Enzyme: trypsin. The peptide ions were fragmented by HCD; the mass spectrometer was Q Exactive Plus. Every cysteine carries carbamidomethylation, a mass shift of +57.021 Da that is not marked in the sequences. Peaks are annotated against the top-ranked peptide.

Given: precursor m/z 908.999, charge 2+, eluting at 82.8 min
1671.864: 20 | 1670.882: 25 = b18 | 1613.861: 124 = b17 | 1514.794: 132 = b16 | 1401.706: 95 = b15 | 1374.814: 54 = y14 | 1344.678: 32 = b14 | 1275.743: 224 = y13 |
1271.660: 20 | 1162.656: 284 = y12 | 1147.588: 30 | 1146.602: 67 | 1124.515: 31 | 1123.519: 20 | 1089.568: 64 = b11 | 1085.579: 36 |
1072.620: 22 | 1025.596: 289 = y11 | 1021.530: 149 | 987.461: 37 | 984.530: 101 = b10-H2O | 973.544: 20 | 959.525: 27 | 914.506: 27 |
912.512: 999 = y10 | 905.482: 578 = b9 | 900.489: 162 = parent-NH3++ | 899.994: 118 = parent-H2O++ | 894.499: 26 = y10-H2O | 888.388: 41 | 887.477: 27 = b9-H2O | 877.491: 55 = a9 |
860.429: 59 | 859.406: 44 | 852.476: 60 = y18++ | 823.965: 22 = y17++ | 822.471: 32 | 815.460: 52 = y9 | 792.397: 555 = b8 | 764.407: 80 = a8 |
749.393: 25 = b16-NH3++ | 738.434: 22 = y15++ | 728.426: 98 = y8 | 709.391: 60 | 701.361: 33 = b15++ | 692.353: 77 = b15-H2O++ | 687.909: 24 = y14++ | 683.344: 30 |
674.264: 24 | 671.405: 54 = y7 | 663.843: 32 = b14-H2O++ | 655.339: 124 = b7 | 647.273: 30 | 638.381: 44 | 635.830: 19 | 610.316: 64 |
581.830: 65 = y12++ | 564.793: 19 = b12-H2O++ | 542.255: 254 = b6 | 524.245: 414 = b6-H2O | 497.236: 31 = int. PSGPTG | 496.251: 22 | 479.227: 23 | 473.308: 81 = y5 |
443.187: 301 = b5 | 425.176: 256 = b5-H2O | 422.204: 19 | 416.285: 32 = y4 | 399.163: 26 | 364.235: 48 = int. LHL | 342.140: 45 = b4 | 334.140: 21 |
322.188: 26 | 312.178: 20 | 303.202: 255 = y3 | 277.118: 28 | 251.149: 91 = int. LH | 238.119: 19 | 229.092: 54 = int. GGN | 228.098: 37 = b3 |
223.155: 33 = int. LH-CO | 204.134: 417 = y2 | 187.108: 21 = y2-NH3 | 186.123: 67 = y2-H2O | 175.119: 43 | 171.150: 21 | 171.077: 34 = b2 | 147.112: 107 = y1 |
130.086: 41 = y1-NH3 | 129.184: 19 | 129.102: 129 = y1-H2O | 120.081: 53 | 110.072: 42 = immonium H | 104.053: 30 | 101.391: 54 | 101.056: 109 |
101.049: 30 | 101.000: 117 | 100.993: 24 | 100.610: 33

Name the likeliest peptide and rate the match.
[+42.0106]-AGGNTVLHLPSGPTGLVGK - near certain, 99%

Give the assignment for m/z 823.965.
The ion observed at m/z 823.965 is y17++. It represents the last 17 residues (GNTVLHLPSGPTGLVGK), charge 2+.

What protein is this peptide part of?
Eukaryotic translation initiation factor 3 subunit F (AXG93_3719s1290, A0A176VM70), residues 2 to 20.

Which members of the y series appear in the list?
y1, y2, y3, y4, y5, y7, y8, y9, y10, y11, y12, y13, y14, y15, y17 and y18.

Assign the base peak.
It is y10 at m/z 912.512: the last 10 residues (PSGPTGLVGK), charge 1+.